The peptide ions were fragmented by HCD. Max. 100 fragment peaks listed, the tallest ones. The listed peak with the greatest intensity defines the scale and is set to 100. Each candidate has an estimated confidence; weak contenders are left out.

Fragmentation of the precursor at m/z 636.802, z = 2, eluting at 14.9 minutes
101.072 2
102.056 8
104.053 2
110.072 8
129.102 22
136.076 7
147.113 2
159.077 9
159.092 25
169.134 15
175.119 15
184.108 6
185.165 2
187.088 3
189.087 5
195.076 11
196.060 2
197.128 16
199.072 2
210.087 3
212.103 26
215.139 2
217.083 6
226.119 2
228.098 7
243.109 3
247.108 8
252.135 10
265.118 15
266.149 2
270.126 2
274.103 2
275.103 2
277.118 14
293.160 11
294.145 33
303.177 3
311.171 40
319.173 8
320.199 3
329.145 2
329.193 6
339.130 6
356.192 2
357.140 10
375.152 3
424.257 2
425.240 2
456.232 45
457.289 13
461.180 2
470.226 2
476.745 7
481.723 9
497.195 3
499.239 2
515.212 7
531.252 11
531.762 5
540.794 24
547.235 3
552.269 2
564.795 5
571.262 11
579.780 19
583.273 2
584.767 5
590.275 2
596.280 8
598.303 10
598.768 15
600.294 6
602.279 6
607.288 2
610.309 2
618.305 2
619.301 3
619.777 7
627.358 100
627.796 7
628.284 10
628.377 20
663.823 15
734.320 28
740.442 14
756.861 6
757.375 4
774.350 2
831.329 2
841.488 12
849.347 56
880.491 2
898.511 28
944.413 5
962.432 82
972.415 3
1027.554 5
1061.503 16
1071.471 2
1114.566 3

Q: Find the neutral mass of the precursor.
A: The m/z less the proton mass (1.00728), all multiplied by 2, is 1271.589 Da.

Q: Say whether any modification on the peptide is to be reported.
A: No, nothing to report.

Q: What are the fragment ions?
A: imm(H) = 110.07, imm(Y) = 136.08, internal-PV-28 = 169.13, y_1 = 175.12, a_2 = 184.11, b_2-17 = 195.08, internal-PV = 197.13, b_2 = 212.10, b_3-18 = 293.16, b_3-17 = 294.15, b_3 = 311.17, y_3 = 319.17, b_4 = 424.26, internal-PVLD = 425.24, y_4 = 456.23, y_8(2+) = 481.72, y_9(2+) = 531.25, y_5 = 571.26, y_10(2+) = 579.78, prec-18(2+) = 627.80, prec-17(2+) = 628.28, y_6 = 734.32, y_7 = 849.35, y_8 = 962.43, y_9 = 1061.50

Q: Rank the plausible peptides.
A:
#1 NPVLDYDHGSR [0.99]

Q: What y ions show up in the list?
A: y1, y3, y4, y5, y6, y7, y8, y9 and y10.

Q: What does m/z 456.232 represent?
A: m/z 456.232 corresponds to y_4, i.e. the last 4 residues (HGSR), charge 1+.

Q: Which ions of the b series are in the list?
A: b2, b3 and b4.